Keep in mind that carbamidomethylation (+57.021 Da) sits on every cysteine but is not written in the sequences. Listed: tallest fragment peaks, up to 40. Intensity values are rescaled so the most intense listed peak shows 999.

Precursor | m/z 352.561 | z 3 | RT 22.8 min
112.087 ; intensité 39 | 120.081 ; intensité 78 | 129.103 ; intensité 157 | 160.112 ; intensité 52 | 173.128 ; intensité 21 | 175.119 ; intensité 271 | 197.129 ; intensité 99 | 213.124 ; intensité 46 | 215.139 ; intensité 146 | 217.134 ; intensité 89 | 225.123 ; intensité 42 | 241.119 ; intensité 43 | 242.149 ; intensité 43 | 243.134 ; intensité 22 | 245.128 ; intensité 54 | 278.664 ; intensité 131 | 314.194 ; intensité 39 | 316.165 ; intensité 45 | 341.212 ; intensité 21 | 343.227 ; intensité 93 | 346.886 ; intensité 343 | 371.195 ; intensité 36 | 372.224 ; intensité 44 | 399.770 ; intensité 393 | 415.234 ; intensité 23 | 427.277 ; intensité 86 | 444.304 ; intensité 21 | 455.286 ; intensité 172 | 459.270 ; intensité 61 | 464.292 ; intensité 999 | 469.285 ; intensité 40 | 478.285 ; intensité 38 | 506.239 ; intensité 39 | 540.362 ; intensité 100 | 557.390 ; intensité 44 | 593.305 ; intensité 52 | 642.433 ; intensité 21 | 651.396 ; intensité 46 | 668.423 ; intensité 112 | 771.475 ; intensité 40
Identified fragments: 175.119 is y1 | 444.304 is y3 | 557.390 is y4 | 343.227 is y5^2+ | 399.770 is y6^2+ | 464.292 is y7^2+ | 314.194 is y2-NH3 | 427.277 is y3-NH3 | 540.362 is y4-NH3 | 668.423 is y5-NH3 | 455.286 is y7-H2O^2+ | 241.119 is b2-NH3 | 346.886 is parent-NH3^3+ | 215.139 is int EI-CO | 225.123 is int EI-H2O | 242.149 is int IQ | 243.134 is int EI | 371.195 is int EIQ | 112.087 is R-NH3 immonium
Hits: {"KEIQLLRR": "high, 99%"}
Calculated mass: 1054.6611 Da | Share of listed intensity explained: 72% | Backbone bonds with an ion: 6 of 7 | Species: Homo sapiens | Order not shown by the fragments: L6-R7

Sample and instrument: Sample: Homo sapiens. Digestion protease: trypsin. MS2 fragmentation method: HCD.